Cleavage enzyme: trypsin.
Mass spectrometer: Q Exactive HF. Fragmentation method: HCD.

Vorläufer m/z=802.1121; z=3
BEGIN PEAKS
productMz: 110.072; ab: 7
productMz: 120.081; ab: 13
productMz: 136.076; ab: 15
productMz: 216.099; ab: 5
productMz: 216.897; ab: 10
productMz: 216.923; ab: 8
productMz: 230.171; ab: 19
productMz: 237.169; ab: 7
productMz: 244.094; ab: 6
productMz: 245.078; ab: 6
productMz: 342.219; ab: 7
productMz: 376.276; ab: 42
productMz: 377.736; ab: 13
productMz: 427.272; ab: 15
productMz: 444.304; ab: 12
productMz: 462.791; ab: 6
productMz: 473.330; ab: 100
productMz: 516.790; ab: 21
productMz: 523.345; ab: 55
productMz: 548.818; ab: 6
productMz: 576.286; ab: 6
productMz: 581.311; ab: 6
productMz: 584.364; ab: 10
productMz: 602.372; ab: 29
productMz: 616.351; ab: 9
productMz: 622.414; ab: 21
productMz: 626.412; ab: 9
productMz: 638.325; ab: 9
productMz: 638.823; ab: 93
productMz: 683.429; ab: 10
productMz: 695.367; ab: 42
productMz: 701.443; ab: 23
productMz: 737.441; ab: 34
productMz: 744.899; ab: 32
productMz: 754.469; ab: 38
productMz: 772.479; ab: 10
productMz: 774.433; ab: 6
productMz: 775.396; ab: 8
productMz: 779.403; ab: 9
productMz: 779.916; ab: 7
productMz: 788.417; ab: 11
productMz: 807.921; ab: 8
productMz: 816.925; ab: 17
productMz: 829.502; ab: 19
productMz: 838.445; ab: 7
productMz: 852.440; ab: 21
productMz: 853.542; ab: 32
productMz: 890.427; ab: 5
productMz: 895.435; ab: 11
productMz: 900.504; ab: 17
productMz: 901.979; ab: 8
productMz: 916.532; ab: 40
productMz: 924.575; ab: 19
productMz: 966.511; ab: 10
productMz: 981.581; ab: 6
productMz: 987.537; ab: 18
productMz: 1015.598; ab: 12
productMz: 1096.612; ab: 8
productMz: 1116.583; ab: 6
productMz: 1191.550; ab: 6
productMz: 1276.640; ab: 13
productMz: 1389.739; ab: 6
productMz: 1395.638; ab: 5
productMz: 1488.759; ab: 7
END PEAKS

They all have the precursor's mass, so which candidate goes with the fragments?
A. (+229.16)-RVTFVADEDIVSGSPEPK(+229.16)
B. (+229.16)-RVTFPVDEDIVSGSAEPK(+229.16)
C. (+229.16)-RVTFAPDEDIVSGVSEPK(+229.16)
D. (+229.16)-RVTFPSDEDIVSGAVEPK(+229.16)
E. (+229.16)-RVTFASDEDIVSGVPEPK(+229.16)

It's D: (+229.16)-RVTFPSDEDIVSGAVEPK(+229.16).

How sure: confident, 99%
What each peak is: 120.081 (immonium F); 216.099 (internal-SGA); 230.171 (cleaved tag); 237.169 (y2++); 245.078 (internal-DE); 342.219 (y4-H2O++); 376.276 (y1); 377.736 (y5-H2O++); 473.330 (y2); 516.790 (b7++); 581.311 (b8++); 584.364 (y3-H2O); 602.372 (y3); 638.823 (b9++); 683.429 (y4-H2O); 695.367 (b10++); 701.443 (y4); 744.899 (b11++); 754.469 (y5-H2O); 772.479 (y5); 779.403 (b12-H2O++); 788.417 (b12++); 807.921 (b13-H2O++); 816.925 (b13++); 829.502 (y6); 852.440 (b14++); 901.979 (b15++); 916.532 (y7); 966.511 (b16++); 1015.598 (y8); 1276.640 (b9); 1389.739 (b10)